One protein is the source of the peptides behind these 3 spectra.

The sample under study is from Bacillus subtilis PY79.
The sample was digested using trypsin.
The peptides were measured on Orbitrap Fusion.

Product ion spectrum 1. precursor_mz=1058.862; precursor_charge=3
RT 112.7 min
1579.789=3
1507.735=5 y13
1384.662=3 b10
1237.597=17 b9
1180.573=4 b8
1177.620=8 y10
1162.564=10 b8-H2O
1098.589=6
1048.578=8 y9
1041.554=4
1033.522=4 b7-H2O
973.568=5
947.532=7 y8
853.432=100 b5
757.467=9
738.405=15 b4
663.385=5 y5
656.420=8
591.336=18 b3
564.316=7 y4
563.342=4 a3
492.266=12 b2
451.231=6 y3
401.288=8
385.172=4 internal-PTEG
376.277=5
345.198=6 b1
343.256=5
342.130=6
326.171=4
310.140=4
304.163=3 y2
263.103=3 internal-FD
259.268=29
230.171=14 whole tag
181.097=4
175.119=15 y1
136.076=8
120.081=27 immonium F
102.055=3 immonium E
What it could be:
- (tmt)-DFVFDPTEGFLVASNEETGNLVLFER	99%

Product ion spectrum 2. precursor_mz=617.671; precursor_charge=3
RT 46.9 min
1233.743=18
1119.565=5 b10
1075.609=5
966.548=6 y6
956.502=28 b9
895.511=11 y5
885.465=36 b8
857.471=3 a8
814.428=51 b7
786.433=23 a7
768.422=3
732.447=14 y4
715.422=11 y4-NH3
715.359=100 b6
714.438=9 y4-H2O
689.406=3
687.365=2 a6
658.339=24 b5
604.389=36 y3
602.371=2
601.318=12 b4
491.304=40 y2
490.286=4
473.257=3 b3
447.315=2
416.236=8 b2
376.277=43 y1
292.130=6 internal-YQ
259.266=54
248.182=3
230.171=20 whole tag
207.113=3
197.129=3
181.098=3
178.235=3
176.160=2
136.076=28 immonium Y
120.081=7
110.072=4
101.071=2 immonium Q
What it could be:
- (tmt)-ADGQGGVAAYQIDK(tmt)	99%

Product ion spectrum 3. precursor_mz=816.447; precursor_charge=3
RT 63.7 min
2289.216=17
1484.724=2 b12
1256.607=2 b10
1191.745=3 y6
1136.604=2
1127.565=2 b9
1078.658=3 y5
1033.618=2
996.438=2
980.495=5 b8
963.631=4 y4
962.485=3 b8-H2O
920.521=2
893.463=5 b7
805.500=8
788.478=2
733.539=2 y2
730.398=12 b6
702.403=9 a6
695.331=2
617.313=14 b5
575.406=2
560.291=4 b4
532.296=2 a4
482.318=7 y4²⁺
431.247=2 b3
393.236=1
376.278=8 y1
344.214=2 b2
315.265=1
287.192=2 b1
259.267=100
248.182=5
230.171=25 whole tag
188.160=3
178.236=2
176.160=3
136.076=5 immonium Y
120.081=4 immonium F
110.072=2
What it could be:
- (tmt)-GGSEGIYSFELDTEK(tmt)K(tmt)	99%

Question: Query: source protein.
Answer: 6-phosphogluconolactonase (pgl, O34499).

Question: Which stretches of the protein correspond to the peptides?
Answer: GGSEGIYSFELDTEKK (14-29), ADGQGGVAAYQIDK (61-74), DFVFDPTEGFLVASNEETGNLVLFER (296-321).

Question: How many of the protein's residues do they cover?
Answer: Covered residues: 56/349 (16%).